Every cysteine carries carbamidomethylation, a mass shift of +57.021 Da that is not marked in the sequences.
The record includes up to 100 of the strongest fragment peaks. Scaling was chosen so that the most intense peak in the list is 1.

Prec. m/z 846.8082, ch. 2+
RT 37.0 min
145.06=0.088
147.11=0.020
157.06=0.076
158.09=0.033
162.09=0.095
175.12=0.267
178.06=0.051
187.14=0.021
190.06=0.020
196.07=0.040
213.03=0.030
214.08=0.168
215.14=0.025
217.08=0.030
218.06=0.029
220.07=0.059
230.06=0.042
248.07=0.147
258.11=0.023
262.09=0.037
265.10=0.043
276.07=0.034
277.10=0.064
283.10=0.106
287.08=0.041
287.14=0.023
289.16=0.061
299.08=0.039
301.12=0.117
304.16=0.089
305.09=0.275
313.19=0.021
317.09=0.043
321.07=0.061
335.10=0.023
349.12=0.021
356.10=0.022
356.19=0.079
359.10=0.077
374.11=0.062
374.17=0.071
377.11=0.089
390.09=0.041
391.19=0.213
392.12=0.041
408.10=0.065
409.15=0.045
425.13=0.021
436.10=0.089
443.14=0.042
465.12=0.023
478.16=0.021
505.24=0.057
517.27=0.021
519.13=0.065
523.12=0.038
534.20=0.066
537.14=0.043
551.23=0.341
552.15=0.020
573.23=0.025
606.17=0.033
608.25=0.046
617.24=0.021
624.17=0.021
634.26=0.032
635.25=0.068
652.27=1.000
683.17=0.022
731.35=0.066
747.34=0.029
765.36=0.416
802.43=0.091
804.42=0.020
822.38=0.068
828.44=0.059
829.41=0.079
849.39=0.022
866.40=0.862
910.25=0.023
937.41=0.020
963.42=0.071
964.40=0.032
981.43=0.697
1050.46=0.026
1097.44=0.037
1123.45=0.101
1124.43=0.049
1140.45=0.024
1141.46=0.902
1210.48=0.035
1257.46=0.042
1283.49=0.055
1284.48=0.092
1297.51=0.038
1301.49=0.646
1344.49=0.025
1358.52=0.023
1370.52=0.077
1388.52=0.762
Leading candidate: SGCSCCDTITCSER
Confidence: 0.99
Molecular formula: C60H101N21O28S4 | Matched intensity: 79% | Bond coverage: 12 of 13 | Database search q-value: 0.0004 | Peptide ends: one end was not made by the enzyme | Residues whose order the peaks leave open: S1-G2
Peaks accounted for:
| m/z | ion |
|---|---|
| 145.06 | b2 |
| 158.09 | y1-NH3 |
| 175.12 | y1 |
| 187.14 | int TI-CO |
| 190.06 | int GC-CO |
| 215.14 | int TI |
| 217.08 | int DT |
| 218.06 | int GC |
| 220.07 | int CS-CO |
| 230.06 | int CS-H2O |
| 248.07 | int CS |
| 262.09 | int TC |
| 276.07 | int CD |
| 277.10 | a3 |
| 287.08 | b3-H2O |
| 287.14 | y2-NH3 |
| 304.16 | y2 |
| 305.09 | b3 |
| 321.07 | int CC |
| 349.12 | int TCS |
| 359.10 | int CDT-H2O |
| 374.11 | b4-H2O |
| 374.17 | y3-NH3 |
| 377.11 | int CDT |
| 390.09 | int CSC-H2O |
| 391.19 | y3 |
| 392.12 | b4 |
| 408.10 | int CSC |
| 436.10 | int CCD |
| 465.12 | int GCSC |
| 478.16 | int TCSE |
| 523.12 | int SCCD |
| 534.20 | y4-NH3 |
| 537.14 | int CCDT |
| 551.23 | y4 |
| 552.15 | b5 |
| 634.26 | y5-H2O |
| 635.25 | y5-NH3 |
| 652.27 | y5 |
| 747.34 | y6-H2O |
| 765.36 | y6 |
| 849.39 | y7-NH3 |
| 866.40 | y7 |
| 910.25 | b8-H2O |
| 963.42 | y8-H2O |
| 981.43 | y8 |
| 1123.45 | y9-H2O |
| 1124.43 | y9-NH3 |
| 1141.46 | y9 |
| 1283.49 | y10-H2O |
| 1301.49 | y10 |
| 1370.52 | y11-H2O |
| 1388.52 | y11 |

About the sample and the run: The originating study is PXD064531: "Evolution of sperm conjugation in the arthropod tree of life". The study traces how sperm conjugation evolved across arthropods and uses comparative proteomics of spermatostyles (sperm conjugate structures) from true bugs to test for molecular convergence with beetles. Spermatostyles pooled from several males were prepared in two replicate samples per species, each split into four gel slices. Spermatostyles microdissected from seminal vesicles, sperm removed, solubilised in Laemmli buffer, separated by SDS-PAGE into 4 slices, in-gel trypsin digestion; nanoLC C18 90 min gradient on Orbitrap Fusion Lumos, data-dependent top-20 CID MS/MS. enzyme=trypsin. MS used: Orbitrap Fusion Lumos.